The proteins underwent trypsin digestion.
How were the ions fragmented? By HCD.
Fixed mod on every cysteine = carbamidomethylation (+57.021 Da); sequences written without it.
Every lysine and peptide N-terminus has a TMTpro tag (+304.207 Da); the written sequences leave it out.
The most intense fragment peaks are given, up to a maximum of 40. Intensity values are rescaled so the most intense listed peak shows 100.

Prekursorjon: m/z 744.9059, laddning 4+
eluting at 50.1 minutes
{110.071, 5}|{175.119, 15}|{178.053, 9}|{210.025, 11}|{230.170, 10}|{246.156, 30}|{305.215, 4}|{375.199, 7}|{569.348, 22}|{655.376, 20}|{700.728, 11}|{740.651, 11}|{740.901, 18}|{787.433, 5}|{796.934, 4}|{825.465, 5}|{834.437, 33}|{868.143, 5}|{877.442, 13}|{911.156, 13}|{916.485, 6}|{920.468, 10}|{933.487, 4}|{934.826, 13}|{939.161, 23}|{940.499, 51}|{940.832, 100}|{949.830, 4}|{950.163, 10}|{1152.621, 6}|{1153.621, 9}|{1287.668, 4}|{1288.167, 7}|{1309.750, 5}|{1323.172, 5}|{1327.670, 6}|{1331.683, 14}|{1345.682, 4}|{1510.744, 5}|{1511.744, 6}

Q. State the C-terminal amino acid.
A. That is arginine (R).

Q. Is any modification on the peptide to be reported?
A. Modifications to report: none.

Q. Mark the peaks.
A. 834.437 b9^2, 246.156 y2, 569.348 b4^2, 655.376 y8^2, 740.901 parent-NH3^4+i, 175.119 y1, 877.442 y7, 911.156 b15^3, 740.651 parent-NH3^4, 700.728 b10^3, 920.468 y13^2, 375.199 y3, 868.143 b14^3, 1309.750 y8, 787.433 b12^3, 796.934 y11^2, 305.215 cleaved tag

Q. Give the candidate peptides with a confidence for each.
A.
  KREDCSPADKPYIEEAR (99%)